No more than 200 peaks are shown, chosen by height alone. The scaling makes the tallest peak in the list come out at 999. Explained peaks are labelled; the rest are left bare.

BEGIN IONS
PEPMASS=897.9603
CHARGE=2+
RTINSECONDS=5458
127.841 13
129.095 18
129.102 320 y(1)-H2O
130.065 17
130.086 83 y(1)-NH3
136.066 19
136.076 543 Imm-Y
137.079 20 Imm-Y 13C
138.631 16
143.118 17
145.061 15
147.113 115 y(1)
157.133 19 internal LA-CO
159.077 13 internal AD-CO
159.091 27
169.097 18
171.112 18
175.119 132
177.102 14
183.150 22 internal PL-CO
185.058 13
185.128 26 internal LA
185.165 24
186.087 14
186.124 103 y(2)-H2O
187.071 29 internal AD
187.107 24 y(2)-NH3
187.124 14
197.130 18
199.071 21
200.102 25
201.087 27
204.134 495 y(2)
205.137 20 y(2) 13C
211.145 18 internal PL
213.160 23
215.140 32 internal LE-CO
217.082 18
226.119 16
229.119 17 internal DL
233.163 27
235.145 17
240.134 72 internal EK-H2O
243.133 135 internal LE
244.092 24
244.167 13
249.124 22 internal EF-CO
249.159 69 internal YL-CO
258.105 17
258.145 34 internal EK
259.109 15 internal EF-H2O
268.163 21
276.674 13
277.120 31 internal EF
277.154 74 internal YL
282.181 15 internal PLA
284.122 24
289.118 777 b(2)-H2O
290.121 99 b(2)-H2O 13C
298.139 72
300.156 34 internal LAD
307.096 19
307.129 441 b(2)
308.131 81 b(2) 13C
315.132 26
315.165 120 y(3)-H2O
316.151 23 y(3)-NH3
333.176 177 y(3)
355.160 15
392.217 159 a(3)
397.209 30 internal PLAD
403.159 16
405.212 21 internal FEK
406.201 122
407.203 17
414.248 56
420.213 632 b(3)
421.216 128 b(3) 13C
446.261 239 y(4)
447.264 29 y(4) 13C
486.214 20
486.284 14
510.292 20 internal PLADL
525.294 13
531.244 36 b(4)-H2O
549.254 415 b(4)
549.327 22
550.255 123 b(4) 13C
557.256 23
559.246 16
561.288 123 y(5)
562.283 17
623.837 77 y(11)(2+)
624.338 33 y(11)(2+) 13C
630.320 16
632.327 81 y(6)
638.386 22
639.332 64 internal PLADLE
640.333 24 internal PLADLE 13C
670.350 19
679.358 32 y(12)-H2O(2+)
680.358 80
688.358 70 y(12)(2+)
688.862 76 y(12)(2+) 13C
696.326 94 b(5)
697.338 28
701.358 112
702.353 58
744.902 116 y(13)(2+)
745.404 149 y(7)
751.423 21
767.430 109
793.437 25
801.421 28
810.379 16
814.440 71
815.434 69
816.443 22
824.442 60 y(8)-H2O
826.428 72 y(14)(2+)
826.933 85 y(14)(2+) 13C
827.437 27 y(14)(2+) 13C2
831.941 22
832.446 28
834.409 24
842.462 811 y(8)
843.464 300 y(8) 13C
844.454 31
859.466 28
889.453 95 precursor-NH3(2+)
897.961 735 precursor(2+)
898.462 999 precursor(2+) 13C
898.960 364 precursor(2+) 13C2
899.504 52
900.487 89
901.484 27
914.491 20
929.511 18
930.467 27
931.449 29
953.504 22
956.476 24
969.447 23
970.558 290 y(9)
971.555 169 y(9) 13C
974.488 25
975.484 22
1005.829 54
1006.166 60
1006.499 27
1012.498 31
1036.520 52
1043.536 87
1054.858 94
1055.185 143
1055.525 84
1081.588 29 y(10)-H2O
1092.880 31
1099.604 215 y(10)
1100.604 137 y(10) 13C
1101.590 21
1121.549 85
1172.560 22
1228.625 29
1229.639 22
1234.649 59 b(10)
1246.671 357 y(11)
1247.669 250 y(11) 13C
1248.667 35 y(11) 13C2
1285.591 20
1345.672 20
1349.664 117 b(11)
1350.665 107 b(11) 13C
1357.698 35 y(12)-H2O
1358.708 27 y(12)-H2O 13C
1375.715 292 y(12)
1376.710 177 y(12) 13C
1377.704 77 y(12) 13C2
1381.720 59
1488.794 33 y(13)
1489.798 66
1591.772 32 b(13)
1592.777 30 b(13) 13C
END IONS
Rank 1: [+42.0106]-TYLEFEKPLADLEGK, almost certain, 99%
Calculated mass: 1793.9087 Da | Explained intensity: 79% | Cleavages seen: 14 of 14 | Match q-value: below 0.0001 | Neutral mass: 1793.906 Da

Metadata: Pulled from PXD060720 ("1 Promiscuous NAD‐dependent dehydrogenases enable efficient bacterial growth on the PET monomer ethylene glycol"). The sample was sourced from Paracoccus denitrificans SD1. Sample details: material: cells. Digested with trypsin. Instrument: Orbitrap Exploris 480 (fragmentation by HCD).